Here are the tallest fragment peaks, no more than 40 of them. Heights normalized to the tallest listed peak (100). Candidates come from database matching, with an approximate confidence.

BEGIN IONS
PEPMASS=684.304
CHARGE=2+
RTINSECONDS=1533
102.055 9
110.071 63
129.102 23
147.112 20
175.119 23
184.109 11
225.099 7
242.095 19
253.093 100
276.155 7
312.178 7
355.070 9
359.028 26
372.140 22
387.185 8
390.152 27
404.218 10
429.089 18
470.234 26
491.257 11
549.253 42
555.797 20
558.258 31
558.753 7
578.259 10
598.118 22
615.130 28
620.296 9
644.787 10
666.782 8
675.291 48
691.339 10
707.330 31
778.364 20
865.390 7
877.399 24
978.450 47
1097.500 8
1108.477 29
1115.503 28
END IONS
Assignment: DHHTADLC(+71.04)QEK [90%]
Elemental formula: C55H86N18O21S
Cleavages seen: 8 of 10
Protein: Protein-glutamine gamma-glutamyltransferase 2 (Tgm2, P21981)
Protein positions: 20-30
Ions assigned: 147.11 = y1 | 276.16 = y2 | 404.22 = y3 | 578.26 = y4 | 691.34 = y5 | 877.40 = y7 | 978.45 = y8 | 1115.50 = y9 | 558.26 = y9(2+) | 253.09 = b2 | 390.15 = b3 | 129.10 = y1-H2O | 387.19 = y3-NH3 | 1097.50 = y9-H2O | 549.25 = y9-H2O(2+) | 372.14 = b3-H2O | 225.10 = a2 | 675.29 = prec-H2O(2+) | 102.06 = E immonium | 110.07 = H immonium

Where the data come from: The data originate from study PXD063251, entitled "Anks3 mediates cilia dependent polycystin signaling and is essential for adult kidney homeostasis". Biological source: Mus musculus. Recorded for this sample: strain: Pkd1 flox/flox; Pax8rtTA; TetOCre; material: primary kidney cell culture; extract: anti-Anks3 immunoprecipitate, 75 kDa gel band. Cleaved with trypsin. The data come from Q Exactive Plus.